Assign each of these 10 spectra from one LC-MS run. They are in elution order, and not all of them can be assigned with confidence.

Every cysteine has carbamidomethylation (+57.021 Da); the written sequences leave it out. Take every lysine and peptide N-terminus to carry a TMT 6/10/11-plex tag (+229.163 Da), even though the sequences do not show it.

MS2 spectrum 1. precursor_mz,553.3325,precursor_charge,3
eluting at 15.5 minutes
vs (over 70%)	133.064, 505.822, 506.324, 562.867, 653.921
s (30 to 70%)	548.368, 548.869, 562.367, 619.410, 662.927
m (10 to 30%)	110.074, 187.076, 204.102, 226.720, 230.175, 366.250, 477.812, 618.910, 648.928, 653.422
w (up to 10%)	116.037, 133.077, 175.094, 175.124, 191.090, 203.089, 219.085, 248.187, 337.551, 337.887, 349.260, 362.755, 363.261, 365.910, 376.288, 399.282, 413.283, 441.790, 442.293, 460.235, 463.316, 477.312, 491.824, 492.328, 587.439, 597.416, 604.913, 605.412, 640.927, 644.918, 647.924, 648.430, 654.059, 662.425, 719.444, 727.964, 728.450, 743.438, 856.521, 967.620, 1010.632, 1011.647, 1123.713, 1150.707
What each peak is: y1 +N (133.06); y2 +A (204.10); b1 +K (587.44); b2²⁺ +H (362.76); b3²⁺ +T (413.28); b4²⁺ +G (441.79); b5²⁺ +A (477.31); b6 +G (1010.63); b6²⁺ (505.82); b7 +I (1123.71); b7²⁺ (562.37); b8²⁺ +L (618.91); b9²⁺ +S (662.43); y1-NH3 (116.04); y2-NH3 (187.08); b9-H2O²⁺ (653.42); b9-NH3²⁺ (653.92); internal MA-CO (175.09); internal SM-CO (191.09); internal MA (203.09); internal SM (219.09); Imm-H (110.07); intact tag (230.18); b6²⁺ M+1 (506.32); b6 M+1 (1011.65)
Sequences that fit: {"KHTGAGILSMAN": 0.99}
Modifications: only the fixed ones | Bonds covered: 11 of 11 | Peptide ends: one end was not made by the enzyme | Residues whose order the peaks leave open: none

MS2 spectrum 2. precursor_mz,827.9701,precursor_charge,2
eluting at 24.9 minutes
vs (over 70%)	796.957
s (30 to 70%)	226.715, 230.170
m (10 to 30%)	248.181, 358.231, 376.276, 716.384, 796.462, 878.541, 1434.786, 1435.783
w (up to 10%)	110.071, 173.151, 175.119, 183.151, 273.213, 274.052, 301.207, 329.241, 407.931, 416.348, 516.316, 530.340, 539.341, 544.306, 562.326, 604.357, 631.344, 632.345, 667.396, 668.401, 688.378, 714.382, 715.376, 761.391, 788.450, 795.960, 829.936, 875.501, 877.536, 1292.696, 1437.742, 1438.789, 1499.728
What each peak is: y1 +K (376.28); y2 +Y (539.34); y3 +Q (667.40); y5 +PI (877.54); b1 +A (301.21); b2 +G (358.23); b3 +W (544.31); b4 +S (631.34); b5-CH4SO (714.38); a1 (273.21); a3 (516.32); p-CH4SO²⁺ (795.96); intact tag (230.17); p-CH4SO²⁺ M+1 (796.46)
Sequences that fit: {"AGWSM(+15.99)PIQYK": 0.99}
Modifications: oxidation on M5 | Bonds covered: 8 of 9 | Peptide ends: one end was not made by the enzyme | Residues whose order the peaks leave open: P6-I7

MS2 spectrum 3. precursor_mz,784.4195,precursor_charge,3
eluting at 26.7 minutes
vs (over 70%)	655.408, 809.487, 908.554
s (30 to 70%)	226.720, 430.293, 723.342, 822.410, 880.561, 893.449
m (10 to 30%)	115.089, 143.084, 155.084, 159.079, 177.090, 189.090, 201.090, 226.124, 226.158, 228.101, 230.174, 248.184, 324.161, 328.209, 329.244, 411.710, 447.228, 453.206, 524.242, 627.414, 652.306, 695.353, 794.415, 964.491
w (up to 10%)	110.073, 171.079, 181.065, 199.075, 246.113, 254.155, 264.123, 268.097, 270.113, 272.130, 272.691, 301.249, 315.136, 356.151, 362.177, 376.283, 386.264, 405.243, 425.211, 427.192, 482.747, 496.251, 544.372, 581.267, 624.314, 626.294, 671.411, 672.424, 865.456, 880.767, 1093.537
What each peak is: y2 +TG (177.09); y3 +S (264.12); b1 +V (329.24); b2 +T (430.29); b4 +PQ (655.41); b6 +PG (809.49); b7 +V (908.55); y2-H2O (159.08); y3-H2O (246.11); a1 (301.25); a4 (627.41); a7 (880.56); internal PGV (254.16); internal AAE (272.13); internal PPE (324.16); internal PEE (356.15); internal PEEA (427.19); internal PPEE (453.21); internal PPEEA (524.24); internal PPEEAG (581.27); intact tag (230.17)
Sequences that fit: {"VTPQPGVPPEEAGAAVAAESSTG": 0.90}
Modifications: only the fixed ones | Bonds covered: 7 of 22 | Peptide ends: one end was not made by the enzyme | Residues whose order the peaks leave open: P3-Q4, P5-G6, P8-S20, T22-G23

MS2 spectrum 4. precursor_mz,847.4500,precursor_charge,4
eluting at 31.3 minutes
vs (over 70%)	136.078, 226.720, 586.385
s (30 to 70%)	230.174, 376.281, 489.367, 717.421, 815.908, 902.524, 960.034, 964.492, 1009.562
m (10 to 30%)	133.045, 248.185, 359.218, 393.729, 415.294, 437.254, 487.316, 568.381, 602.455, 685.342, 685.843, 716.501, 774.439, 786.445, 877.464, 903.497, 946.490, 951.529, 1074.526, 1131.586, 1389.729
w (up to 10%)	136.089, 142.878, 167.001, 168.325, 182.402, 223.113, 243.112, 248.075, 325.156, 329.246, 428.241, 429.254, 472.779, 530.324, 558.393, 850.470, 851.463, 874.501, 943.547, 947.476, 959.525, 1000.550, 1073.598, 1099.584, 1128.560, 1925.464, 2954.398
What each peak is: y1 +K (376.28); y2 +L (489.37); y3 +L (602.46); y4 +N (716.50); y10 (1389.73); y12²⁺ +GK (902.52); y13²⁺ +N(+0.98) (960.03); y14²⁺ +V (1009.56); y15²⁺ +Q (1073.60); b1 +V (329.25); b3 +AS (487.32); b4 +V (586.39); b5 +M (717.42); b6 +C (877.46); b7 +S (964.49); y6-NH3 (943.55); y13-NH3²⁺ (951.53); y14-H2O²⁺ (1000.55); b4-H2O (568.38); b7-H2O (946.49); a4 (558.39); internal NQ (243.11); internal CS (248.08); internal GK (415.29); internal N(+0.98)GK (530.32); Imm-C(cam) (133.05); Imm-Y (136.08); intact tag (230.17)
Sequences that fit: {"VASVMCSYNQVN(+0.98)GKPTCADENLLK": 0.98}
Modifications: deamidation on N12 | Bonds covered: 15 of 23 | Residues whose order the peaks leave open: A2-S3, Y8-N9, G13-K14, P15-E20

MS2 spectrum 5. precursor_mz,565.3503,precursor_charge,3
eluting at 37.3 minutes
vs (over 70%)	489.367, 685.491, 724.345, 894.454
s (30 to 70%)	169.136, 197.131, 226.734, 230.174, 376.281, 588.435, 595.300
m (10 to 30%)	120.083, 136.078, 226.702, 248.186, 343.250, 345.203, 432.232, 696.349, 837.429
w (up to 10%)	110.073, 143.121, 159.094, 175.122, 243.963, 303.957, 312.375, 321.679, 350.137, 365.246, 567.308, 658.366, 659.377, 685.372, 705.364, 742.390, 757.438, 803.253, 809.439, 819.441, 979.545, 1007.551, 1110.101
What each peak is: y1 +K (376.28); y2 +I (489.37); y3 +V (588.44); y4 +P (685.49); y4²⁺ (343.25); b1 +D (345.20); b2 +S (432.23); b3 +Y (595.30); b4 +E (724.35); b5 +I (837.43); b6 +G (894.45); b7 +L (1007.55); a3 (567.31); a4 (696.35); a5 (809.44); a7 (979.55); internal PV-CO (169.14); internal PV (197.13); Imm-Y (136.08); intact tag (230.17)
Sequences that fit: {"DSYEIGLPVIK via the M+2 peak": 0.99}
Modifications: only the fixed ones | Bonds covered: 10 of 10 | Residues whose order the peaks leave open: none

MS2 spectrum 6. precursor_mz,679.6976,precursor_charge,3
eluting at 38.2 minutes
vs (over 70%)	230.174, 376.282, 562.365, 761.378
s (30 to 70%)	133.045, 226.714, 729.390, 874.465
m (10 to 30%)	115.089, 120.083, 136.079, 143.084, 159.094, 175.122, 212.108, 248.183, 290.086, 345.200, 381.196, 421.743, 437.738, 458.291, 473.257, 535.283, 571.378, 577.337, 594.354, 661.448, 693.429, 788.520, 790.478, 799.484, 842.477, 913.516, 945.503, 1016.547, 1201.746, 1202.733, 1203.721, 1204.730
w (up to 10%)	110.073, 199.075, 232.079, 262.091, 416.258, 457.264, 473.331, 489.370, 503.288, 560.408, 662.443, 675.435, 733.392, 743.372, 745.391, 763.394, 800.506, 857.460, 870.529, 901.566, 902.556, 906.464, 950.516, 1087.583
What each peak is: y1 +K (376.28); y2 +W (562.37); y4 +EV (790.48); y5 +C (950.52); b2 +W(+31.99)S (535.28); b4 +PE (761.38); b5 +L (874.47); b6 +A (945.50); b7 +A (1016.55); b8 +A (1087.58); b4-H2O (743.37); a4 (733.39); Imm-C(cam) (133.05); Imm-W (159.09); intact tag (230.17)
Sequences that fit: {"W(+31.99)SPELAAACEVWK": 0.60}

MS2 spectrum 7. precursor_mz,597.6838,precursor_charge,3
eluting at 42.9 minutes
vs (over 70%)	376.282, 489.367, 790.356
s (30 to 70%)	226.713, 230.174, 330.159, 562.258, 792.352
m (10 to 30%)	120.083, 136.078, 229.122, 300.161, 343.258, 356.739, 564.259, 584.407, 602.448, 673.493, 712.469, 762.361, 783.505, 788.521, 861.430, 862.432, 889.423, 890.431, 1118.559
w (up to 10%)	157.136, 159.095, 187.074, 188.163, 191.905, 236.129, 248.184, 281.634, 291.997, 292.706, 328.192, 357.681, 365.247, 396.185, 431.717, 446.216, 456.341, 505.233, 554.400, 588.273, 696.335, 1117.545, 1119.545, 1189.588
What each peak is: y1 +K (376.28); y2 +I (489.37); y3 +L (602.45); y4 +A (673.49); y5 +D (788.52); b2 +DC (505.23); b3 +G (562.26); b5 +PM (790.36); b6 +V (889.42); b8 +LD (1117.55); a5 (762.36); a6 (861.43); internal DA (187.07); internal LD (229.12); internal LDA (300.16); internal VLD (328.19); intact tag (230.17); a6 M+1 (862.43); b6 M+1 (890.43); b8 M+1 (1118.56); b8 M+2 (1119.55)
Sequences that fit: {"DCGPMVLDALIK via the M+1 peak": 0.99}
Modifications: only the fixed ones | Bonds covered: 9 of 11 | Residues whose order the peaks leave open: D1-C2, P4-M5

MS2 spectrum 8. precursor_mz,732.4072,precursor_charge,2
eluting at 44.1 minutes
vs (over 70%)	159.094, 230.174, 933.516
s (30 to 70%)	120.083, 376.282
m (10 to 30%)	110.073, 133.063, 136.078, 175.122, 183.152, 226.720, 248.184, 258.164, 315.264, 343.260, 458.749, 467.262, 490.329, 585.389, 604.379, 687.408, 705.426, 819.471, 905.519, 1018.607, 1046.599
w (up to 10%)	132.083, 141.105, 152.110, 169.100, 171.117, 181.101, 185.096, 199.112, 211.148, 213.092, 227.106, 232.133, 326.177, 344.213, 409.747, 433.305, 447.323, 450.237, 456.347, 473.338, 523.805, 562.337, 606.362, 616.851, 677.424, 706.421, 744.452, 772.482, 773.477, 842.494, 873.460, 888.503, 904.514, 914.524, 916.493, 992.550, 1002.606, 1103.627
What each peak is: y1 +N (133.06); y2 +V (232.13); b1 +I (343.26); b2 +F (490.33); b3 +N (604.38); b4 +T (705.43); b5 +N (819.47); b6 +N (933.52); b7 +L (1046.60); b6-NH3 (916.49); a1 (315.26); a4 (677.42); a6 (905.52); a7 (1018.61); Imm-F (120.08); Imm-W (159.09); intact tag (230.17); b4 M+1 (706.42)
Sequences that fit: {"IFNTNNLWVN": 0.99}
Modifications: only the fixed ones | Bonds covered: 9 of 9 | Peptide ends: one end was not made by the enzyme | Residues whose order the peaks leave open: none

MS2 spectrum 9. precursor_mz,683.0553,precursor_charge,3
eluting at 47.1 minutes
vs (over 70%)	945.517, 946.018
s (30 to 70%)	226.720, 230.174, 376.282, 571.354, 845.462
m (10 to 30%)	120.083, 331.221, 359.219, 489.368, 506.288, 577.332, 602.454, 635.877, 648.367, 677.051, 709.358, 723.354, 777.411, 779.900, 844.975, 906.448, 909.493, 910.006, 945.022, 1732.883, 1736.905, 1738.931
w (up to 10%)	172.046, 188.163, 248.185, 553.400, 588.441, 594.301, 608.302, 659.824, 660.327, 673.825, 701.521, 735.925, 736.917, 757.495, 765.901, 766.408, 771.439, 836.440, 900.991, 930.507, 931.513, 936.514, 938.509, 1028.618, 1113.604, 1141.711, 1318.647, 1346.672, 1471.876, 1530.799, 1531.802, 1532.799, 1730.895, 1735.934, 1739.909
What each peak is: -
Sequences that fit: unknown

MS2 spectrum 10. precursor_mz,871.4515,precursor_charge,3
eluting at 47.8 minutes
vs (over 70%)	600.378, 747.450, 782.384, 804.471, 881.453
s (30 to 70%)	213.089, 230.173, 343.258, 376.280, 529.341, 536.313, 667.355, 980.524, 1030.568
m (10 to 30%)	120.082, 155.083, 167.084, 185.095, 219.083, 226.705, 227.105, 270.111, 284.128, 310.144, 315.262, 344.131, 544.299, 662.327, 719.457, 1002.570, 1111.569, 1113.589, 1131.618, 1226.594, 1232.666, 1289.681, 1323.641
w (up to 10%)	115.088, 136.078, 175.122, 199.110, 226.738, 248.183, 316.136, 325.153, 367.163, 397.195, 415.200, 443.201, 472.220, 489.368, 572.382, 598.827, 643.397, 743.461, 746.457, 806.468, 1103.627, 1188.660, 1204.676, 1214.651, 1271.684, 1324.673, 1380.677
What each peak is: y1 +K (376.28); y2 +C (536.31); y3 +M (667.36); y4 +D (782.38); y5 +V (881.45); y6 +V (980.52); y7 +M (1111.57); y8 +N(+0.98) (1226.59); y9 +P (1323.64); y9²⁺ (662.33); y10 +G (1380.68); b1 +I (343.26); b2 +W (529.34); b3 +A (600.38); b4 +F (747.45); b5 +G (804.47); b7 +PE (1030.57); b8 +T (1131.62); b9 +T (1232.67); b10 +G (1289.68); b9-H2O (1214.65); b10-H2O (1271.68); a1 (315.26); a3 (572.38); a4 (719.46); a7 (1002.57); a8 (1103.63); a9 (1204.68); internal GP (155.08); internal PN(+0.98)-CO (185.10); internal PE-CO (199.11); internal PN(+0.98) (213.09); internal PE (227.11); internal GPN(+0.98) (270.11); internal GPE (284.13); internal PN(+0.98)M (344.13); internal PN(+0.98)MV (443.20); Imm-F (120.08); intact tag (230.17)
Sequences that fit: {"IWAFGPETTGPN(+0.98)MVVDMCK": 0.98}
Modifications: deamidation on N12 | Bonds covered: 17 of 18 | Residues whose order the peaks leave open: P6-E7

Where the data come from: The sample derives from Arabidopsis thaliana. Conditions of this sample: material: whole seedlings. Proteolysis: trypsin. Setup: Q Exactive, HCD.